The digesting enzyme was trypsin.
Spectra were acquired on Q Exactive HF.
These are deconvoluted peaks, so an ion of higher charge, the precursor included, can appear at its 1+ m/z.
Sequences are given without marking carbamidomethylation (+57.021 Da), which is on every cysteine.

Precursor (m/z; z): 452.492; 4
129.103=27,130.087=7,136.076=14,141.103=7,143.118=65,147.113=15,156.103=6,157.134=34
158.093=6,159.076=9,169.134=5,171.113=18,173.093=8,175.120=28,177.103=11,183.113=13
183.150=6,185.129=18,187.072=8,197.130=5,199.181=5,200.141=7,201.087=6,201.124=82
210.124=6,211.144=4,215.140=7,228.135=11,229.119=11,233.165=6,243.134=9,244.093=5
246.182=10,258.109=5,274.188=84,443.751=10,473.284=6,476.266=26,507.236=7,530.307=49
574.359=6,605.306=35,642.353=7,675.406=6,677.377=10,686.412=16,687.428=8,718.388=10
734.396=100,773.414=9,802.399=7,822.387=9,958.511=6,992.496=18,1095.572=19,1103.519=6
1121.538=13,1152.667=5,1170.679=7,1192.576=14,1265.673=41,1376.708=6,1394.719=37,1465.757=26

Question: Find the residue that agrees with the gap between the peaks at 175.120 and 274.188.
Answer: The distance between the peaks is 99.068, which fits the residue mass of valine (V), 99.068.

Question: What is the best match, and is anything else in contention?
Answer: DLLAEGLHRPTGTGDVR (prob. 99%)

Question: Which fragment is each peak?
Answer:
158.093,y1-NH3
175.120,y1
201.124,a2
229.119,b2
258.109,internal AEG
274.188,y2
958.511,y9
1095.572,y10
1265.673,y12
1376.708,y13-H2O
1394.719,y13
1465.757,y14